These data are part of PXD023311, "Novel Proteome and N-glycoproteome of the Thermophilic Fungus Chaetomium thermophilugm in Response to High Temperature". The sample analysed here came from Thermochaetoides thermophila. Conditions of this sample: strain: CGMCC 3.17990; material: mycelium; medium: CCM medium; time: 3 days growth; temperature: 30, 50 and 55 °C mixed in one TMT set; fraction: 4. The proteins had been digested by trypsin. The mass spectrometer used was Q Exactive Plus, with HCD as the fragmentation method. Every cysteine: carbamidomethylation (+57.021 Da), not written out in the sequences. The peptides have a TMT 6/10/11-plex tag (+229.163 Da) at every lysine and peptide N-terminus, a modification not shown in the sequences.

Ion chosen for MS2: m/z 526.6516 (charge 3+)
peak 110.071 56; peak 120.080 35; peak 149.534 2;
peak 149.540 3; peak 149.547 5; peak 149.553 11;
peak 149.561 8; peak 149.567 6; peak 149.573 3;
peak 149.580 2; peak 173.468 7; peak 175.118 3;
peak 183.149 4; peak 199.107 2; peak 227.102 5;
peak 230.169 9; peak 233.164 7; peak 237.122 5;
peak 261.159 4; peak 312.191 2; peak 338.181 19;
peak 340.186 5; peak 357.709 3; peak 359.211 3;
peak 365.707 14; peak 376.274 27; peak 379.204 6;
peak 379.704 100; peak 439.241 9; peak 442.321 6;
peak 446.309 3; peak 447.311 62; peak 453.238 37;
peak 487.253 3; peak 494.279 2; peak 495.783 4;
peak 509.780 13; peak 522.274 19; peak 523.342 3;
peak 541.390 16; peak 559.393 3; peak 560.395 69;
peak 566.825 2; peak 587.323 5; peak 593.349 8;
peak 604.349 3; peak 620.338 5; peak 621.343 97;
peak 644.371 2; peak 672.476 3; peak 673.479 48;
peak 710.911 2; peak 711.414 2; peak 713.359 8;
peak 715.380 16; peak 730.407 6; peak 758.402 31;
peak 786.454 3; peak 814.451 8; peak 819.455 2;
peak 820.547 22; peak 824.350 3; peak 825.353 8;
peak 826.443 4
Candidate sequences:
1. EYVHFLLAK, confident
PTMs: only the fixed ones | Chemical formula: C71[13C]8H122N14[15N]2O17 | Theoretical neutral mass: 1576.9383 Da | Precursor error: -3.4 ppm | From protein: Uncharacterized protein (CTHT_0011900, G0S106) | Residues: 118-126 | Species: Chaetomium thermophilum | Measured neutral mass: 1576.933 Da | Order not fixed by the main ion series: none
Peak identities:
peak 110.071 56 (imm H); peak 120.080 35 (imm F); peak 149.534 2 (?);
peak 149.540 3 (?); peak 149.547 5 (?); peak 149.553 11 (?);
peak 149.561 8 (?); peak 149.567 6 (?); peak 149.573 3 (?);
peak 149.580 2 (?); peak 173.468 7 (?); peak 175.118 3 (?);
peak 183.149 4 (?); peak 199.107 2 (?); peak 227.102 5 (?);
peak 230.169 9 (cleaved tag); peak 233.164 7 (internal FL-CO); peak 237.122 5 (?);
peak 261.159 4 (internal FL); peak 312.191 2 (?); peak 338.181 19 (?);
peak 340.186 5 (?); peak 357.709 3 (?); peak 359.211 3 (b1+);
peak 365.707 14 (?); peak 376.274 27 (y1+); peak 379.204 6 (?);
peak 379.704 100 (b4++); peak 439.241 9 (?); peak 442.321 6 (?);
peak 446.309 3 (?); peak 447.311 62 (y2+); peak 453.238 37 (b5++);
peak 487.253 3 (?); peak 494.279 2 (a2+); peak 495.783 4 (?);
peak 509.780 13 (b6++); peak 522.274 19 (b2+); peak 523.342 3 (?);
peak 541.390 16 (?); peak 559.393 3 (?); peak 560.395 69 (y3+);
peak 566.825 2 (?); peak 587.323 5 (?); peak 593.349 8 (a3+);
peak 604.349 3 (?); peak 620.338 5 (?); peak 621.343 97 (b3+);
peak 644.371 2 (?); peak 672.476 3 (?); peak 673.479 48 (y4+);
peak 710.911 2 (?); peak 711.414 2 (?); peak 713.359 8 (?);
peak 715.380 16 (?); peak 730.407 6 (a4+); peak 758.402 31 (b4+);
peak 786.454 3 (?); peak 814.451 8 (?); peak 819.455 2 (?);
peak 820.547 22 (y5+); peak 824.350 3 (?); peak 825.353 8 (?);
peak 826.443 4 (?)